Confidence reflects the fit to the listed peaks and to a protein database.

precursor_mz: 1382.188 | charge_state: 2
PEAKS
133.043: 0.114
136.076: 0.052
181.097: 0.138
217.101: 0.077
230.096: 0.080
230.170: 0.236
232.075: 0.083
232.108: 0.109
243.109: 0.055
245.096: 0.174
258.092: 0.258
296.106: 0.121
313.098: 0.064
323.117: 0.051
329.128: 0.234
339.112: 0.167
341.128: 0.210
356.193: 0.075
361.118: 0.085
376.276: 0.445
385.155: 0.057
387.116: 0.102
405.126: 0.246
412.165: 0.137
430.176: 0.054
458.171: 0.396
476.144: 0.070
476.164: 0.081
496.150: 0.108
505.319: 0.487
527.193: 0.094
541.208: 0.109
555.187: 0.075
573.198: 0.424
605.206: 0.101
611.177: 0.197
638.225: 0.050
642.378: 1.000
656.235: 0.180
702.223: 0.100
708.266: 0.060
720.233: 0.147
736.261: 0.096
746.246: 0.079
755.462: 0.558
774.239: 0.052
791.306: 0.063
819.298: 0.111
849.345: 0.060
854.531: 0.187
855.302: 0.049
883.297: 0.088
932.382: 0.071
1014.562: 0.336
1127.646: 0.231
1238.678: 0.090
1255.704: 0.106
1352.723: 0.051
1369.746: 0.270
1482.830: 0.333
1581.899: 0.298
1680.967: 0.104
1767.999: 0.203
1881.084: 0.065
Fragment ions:
  376.276 y_1
  505.319 y_2
  642.378 y_3
  755.462 y_4
  854.531 y_5
  1014.562 y_6
  1127.646 y_7
  1255.704 y_8
  1369.746 y_9
  1482.830 y_10
  1581.899 y_11
  1680.967 y_12
  1767.999 y_13
  1881.084 y_14
  245.096 b_2
  405.126 b_3
  476.164 b_4
  605.206 b_5
  720.233 b_6
  883.297 b_7
  1238.678 y_8-NH3
  1352.723 y_9-NH3
  181.097 b_2-CH4SO
  341.128 b_3-CH4SO
  387.116 b_3-H2O
  412.165 b_4-CH4SO
  541.208 b_5-CH4SO
  656.235 b_6-CH4SO
  702.223 b_6-H2O
  819.298 b_7-CH4SO
  932.382 b_8-CH4SO
  217.101 a_2
  855.302 a_7
  230.096 internal-PC[Carbamidomethyl]-CO
  232.075 internal-C[Carbamidomethyl]A
  243.109 internal-NQ
  258.092 internal-PC[Carbamidomethyl]
  329.128 internal-PC[Carbamidomethyl]A
  356.193 internal-LNQ
  361.118 internal-C[Carbamidomethyl]AE
  458.171 internal-PC[Carbamidomethyl]AE
  476.144 internal-C[Carbamidomethyl]AED
  573.198 internal-PC[Carbamidomethyl]AED
  736.261 internal-PC[Carbamidomethyl]AEDY
  133.043 C(cam) immonium
  136.076 Y immonium
  230.170 intact tag
Putative peptide: M[Oxidation]PC[Carbamidomethyl]AEDYLSVVLNQLC[Carbamidomethyl]VLHEK[TMT6plex]
Assignment confidence: medium, 75%
Other candidates: MP[Oxidation]C[Carbamidomethyl]AEDYLSVVLNQLC[Carbamidomethyl]VLHEK[TMT6plex], very low, 25%
The peaks do not settle the modification site.
Taxon: Homo sapiens
Precursor neutral mass: 2762.361 Da

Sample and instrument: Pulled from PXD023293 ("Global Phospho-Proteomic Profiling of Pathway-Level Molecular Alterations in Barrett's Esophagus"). Biological source: Homo sapiens. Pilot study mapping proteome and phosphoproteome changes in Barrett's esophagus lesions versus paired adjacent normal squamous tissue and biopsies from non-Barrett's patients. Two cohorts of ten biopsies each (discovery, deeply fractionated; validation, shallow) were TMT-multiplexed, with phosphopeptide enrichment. The sample: material: esophageal biopsy; multiplexed: Barrett's esophagus, paired adjacent normal and non-Barrett's control biopsies. The peptides come from proteins digested with trypsin. The peptides were measured on Q Exactive HF-X. Processing: isotope clusters collapsed and converted to charge 1; other peaks left as measured.